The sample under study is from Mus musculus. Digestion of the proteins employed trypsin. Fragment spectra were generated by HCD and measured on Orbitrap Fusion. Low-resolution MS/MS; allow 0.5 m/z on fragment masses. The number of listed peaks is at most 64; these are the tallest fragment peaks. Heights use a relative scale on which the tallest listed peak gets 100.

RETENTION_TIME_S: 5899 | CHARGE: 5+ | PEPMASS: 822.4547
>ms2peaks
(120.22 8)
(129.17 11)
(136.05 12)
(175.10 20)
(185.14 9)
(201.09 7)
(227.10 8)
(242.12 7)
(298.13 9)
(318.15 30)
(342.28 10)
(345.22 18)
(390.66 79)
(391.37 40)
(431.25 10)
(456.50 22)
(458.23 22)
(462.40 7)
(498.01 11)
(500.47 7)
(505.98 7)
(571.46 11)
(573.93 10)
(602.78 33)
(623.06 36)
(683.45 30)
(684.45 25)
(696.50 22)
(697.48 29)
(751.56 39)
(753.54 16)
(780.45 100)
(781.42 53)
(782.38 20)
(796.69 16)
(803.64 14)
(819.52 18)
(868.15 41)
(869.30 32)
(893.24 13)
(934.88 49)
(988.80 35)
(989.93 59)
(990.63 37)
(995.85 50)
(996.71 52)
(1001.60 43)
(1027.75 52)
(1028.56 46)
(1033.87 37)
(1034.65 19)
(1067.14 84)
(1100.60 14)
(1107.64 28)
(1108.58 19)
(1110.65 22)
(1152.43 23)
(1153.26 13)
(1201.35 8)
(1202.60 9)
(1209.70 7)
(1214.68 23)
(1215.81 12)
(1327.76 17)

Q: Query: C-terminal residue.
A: R, arginine.

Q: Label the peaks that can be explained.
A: 175.10 (y1); 458.23 (y4); 683.45 (y6); 342.28 (y6++); 780.45 (y7); 390.66 (y7++); 456.50 (y8++); 505.98 (y9++); 1067.14 (y19++); 1001.60 (y26+++); 1209.70 (y32+++); 136.05 (b2++); 242.12 (b4++); 697.48 (b6); 462.40 (b8++); 498.01 (b9++); 1107.64 (b10); 623.06 (b11++); 696.50 (b12++); 803.64 (b14++); 868.15 (b15++); 988.80 (b17++); 1152.43 (b20++); 934.88 (b24+++); 1033.87 (b27+++); 1110.65 (b29+++); 120.22 (immonium F); 781.42 (y7 isotope); 1108.58 (b10 isotope)

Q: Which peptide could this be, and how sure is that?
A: NRLVTLPEAIHFLTEIQVLDVRENPSLVMPPKPADR (high, 99%)

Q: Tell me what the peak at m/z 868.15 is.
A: The ion observed at m/z 868.15 is b15++. It represents the first 15 residues (NRLVTLPEAIHFLTE), charge 2+.

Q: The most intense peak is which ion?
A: Assignment for m/z 780.45: y7, i.e. the last 7 residues (PPKPADR), charge 1+.

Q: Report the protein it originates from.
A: Protein flightless-1 homolog (Flii, Q9JJ28), residues 350 to 385.